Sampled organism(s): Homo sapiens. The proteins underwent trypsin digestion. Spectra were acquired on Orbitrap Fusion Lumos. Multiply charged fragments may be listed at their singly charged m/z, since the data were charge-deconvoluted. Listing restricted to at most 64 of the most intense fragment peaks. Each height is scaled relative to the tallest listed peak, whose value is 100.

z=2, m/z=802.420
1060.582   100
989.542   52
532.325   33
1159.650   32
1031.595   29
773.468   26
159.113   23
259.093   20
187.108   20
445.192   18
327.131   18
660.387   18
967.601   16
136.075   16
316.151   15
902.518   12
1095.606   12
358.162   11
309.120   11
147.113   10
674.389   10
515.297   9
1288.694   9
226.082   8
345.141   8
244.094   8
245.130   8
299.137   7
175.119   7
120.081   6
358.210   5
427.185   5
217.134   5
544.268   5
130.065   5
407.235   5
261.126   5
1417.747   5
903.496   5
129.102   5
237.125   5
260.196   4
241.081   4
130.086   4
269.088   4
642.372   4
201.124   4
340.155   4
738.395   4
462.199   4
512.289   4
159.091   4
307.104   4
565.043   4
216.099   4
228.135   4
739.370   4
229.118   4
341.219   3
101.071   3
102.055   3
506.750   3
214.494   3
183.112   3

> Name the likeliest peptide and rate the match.
SVEEVASEIQPFLR
Assignment confidence: 99%

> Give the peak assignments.
1060.58 = y9, 989.54 = y8, 532.33 = y4, 1159.65 = y10, 773.47 = y6, 159.11 = a2, 259.09 = internal EE, 187.11 = b2, 445.19 = b4, 660.39 = y5, 316.15 = b3, 902.52 = y7, 358.16 = internal VEE, 515.30 = y4-17, 1288.69 = y11, 245.13 = internal PF, 175.12 = y1, 120.08 = imm. F, 358.21 = internal PFL, 427.19 = b4-18, 217.13 = internal PF-28, 544.27 = b5, 1417.75 = y12, 241.08 = internal EE-18, 201.12 = internal VE-28, 229.12 = internal VE, 101.07 = imm. Q, 102.06 = imm. E

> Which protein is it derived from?
Desmoplakin (DSP, P15924), residues 2000 to 2013.

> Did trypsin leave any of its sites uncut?
No, none.